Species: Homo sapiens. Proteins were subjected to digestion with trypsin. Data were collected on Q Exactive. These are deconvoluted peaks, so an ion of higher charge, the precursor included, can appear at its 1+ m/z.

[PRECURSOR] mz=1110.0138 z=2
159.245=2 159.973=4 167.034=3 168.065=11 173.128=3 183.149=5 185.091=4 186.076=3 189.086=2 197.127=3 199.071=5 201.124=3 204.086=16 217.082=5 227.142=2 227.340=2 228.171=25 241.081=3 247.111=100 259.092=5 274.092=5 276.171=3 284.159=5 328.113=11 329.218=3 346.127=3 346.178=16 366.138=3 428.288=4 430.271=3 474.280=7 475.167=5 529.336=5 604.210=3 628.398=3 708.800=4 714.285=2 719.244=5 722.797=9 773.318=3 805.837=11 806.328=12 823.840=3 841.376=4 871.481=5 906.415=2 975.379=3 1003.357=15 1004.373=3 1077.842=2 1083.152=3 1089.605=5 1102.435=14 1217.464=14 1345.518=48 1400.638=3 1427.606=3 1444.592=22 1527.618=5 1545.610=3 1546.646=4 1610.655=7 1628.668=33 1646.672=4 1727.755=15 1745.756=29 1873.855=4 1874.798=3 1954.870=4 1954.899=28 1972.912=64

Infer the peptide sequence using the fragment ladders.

The precursor has m/z 1110.0138 and charge 2+, which gives a neutral mass of 2218.013 Da.

y series read C-terminus first; origin at water plus a proton (19.018):
y2 247.111: +228.093 = possibly D + L/I, or E + V, or M + P, or N + N (order not shown)
y3 346.178: +99.067 = V
y4 474.280: +128.102 = K
Taking the last y ion from MH+ leaves 1744.74 = a gap of unknown composition

b series, N-terminal end first, starting from the mass of a proton (1.007):
b2 217.082: +216.075 = possibly D + T, or E + S (order not shown)
b3 346.127: +129.045 = E
b4 475.167: +129.040 = E
b5 604.210: +129.043 = E
b6 719.244: +115.034 = D
b8 1003.357: +284.113 = possibly F + H, or H + M(+15.99) (order not shown)
b9 1102.435: +99.078 = V
b10 1217.464: +115.029 = D
b11 1345.518: +128.054 = Q
b12 1444.592: +99.074 = V
b14 1646.672: +202.080 = possibly A + M, or T + T (order not shown)
b15 1745.756: +99.084 = V
b16 1873.855: +128.099 = K
b17 1972.912: +99.057 = V
How far from the last b ion to MH+ minus water? 228.10 = possibly D + L/I, or E + V, or M + P, or N + N (order not shown)

These singly charged ions give only part of the sequence: [216.075 Da]EEED[284.113 Da]VDQV[202.080 Da]VKV[228.093 Da].

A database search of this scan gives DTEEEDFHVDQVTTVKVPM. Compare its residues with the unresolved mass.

DT weighs 216.075, for the gap of 216.075.
FH weighs 284.127, for the gap of 284.113.
TT weighs 202.095, for the gap of 202.080.
PM weighs 228.093, for the gap of 228.093.
The peptide's calculated mass is 2218.010 Da.

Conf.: almost certain
Marked peaks: y2 = 247.111 | y3 = 346.178 | y4 = 474.280 | b2 = 217.082 | b3 = 346.127 | b4 = 475.167 | b5 = 604.210 | b6 = 719.244 | b8 = 1003.357 | b9 = 1102.435 | b10 = 1217.464 | b11 = 1345.518 | b12 = 1444.592 | b12^2 = 722.797 | b13 = 1545.610 | b13^2 = 773.318 | b14 = 1646.672 | b14^2 = 823.840 | b15 = 1745.756 | b16 = 1873.855 | b17 = 1972.912 | b2-H2O = 199.071 | b3-H2O = 328.113 | b12-NH3^2 = 714.285 | b13-H2O = 1527.618 | b14-H2O = 1628.668 | b15-H2O = 1727.755 | b17-H2O = 1954.899 | a2 = 189.086 | VT-CO internal = 173.128 | VP internal = 197.127 | VT internal = 201.124 | VK internal = 228.171 | EE-H2O internal = 241.081 | EE internal = 259.092 | TVK internal = 329.218 | TVKV internal = 428.288